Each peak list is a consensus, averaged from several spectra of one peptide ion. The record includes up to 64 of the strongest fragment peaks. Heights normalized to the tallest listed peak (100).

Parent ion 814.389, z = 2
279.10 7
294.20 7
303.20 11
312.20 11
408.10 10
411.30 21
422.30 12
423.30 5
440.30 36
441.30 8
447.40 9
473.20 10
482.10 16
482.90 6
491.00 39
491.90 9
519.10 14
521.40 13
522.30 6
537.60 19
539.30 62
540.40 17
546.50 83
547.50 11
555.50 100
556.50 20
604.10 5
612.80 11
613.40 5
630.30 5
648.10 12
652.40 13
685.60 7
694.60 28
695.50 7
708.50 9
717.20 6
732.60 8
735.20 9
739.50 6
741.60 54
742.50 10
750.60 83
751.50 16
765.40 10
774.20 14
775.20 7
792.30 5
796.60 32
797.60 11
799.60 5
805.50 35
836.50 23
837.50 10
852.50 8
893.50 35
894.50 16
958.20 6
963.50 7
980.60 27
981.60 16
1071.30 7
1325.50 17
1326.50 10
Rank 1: Q(-17.03)EYDESGPSIVHRK - 99%
Mods: cyclisation to pyroglutamate on Q1 | Explained intensity: 67% | Backbone bonds with an ion: 12 of 13 | Order not fixed by the main ion series: Q1-E2
Peak labels: y(2) 303.20, y(3)-H2O 422.30, y(3) 440.30, y(3) isotope 441.30, y(8)^2 447.40, y(9)^2 491.00, b(4) 519.10, y(4)-H2O 521.40, y(4) 539.30, y(4) isotope 540.40, y(10)-H2O^2 546.50, y(10)^2 555.50, y(11)^2 612.80, b(5)-H2O 630.30, b(5) 648.10, y(5) 652.40, y(12)^2 694.60, b(6)-H2O 717.20, b(6) 735.20, y(6) 739.50, b(13)^2 741.60, b(7)-H2O 774.20, b(7) 792.30, p-H2O^2 805.50, y(7) 836.50, y(7) isotope 837.50, y(8) 893.50, y(8) isotope 894.50, b(9)-H2O 958.20, y(9)-NH3 963.50, y(9) 980.60, y(9) isotope 981.60, b(10)-H2O 1071.30, b(12) 1325.50, b(12) isotope 1326.50

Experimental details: The sample is from Rattus norvegicus. Tandem mass spectra were obtained by CID. Low-resolution MS/MS; allow 0.5 m/z on fragment masses.